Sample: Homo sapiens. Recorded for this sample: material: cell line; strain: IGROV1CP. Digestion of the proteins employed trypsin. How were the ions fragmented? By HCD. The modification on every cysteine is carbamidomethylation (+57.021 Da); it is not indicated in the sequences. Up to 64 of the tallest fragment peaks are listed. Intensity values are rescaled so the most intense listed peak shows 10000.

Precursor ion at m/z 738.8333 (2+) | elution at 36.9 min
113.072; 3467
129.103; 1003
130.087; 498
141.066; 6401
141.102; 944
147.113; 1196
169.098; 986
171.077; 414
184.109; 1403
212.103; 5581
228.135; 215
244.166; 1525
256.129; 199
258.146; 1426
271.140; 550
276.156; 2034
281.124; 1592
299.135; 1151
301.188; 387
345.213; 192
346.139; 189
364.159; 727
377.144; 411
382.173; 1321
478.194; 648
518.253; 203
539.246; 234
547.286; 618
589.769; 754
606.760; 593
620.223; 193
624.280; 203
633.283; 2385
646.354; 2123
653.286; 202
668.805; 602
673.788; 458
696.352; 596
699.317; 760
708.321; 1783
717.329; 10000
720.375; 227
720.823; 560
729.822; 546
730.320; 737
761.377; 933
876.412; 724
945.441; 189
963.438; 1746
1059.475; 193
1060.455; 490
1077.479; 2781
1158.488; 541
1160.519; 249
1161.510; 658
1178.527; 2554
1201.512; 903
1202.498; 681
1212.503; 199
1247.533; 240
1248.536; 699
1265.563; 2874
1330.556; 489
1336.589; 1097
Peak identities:
113.072: a1
129.103: y1-H2O
130.087: y1-NH3
141.066: b1
147.113: y1
184.109: a2
212.103: b2
258.146: y2-H2O
271.140: a3
276.156: y2
281.124: b3-H2O
299.135: b3
382.173: b4-H2O
539.246: y9²⁺
547.286: y4
589.769: y10²⁺
624.280: y11-H2O²⁺
633.283: y11²⁺
646.354: y5
668.805: y12²⁺
729.822: precursor-H2O²⁺
730.320: precursor-NH3²⁺
761.377: y6
876.412: y7
963.438: y8
1059.475: y9-H2O
1060.455: y9-NH3
1077.479: y9
1160.519: y10-H2O
1161.510: y10-NH3
1178.527: y10
1201.512: b11
1248.536: y11-NH3
1265.563: y11
1330.556: b12
1336.589: y12
Candidates:
- (+43.01)-PASTNSDDVRDEK (confident)
Modifications: carbamylation on the N-terminus | Chemical formula: C57H93N19O27 | Calculated mass: 1475.6488 Da | Precursor mass error: +2.2 ppm | Backbone bonds with an ion: 11 of 12 | Protein: Glucose-6-phosphate 1-dehydrogenase (G6PD, P11413) | Protein positions: 276-288 | Organism: Homo sapiens | Precursor neutral mass: 1475.652 Da | Residues whose order the peaks leave open: R10-D11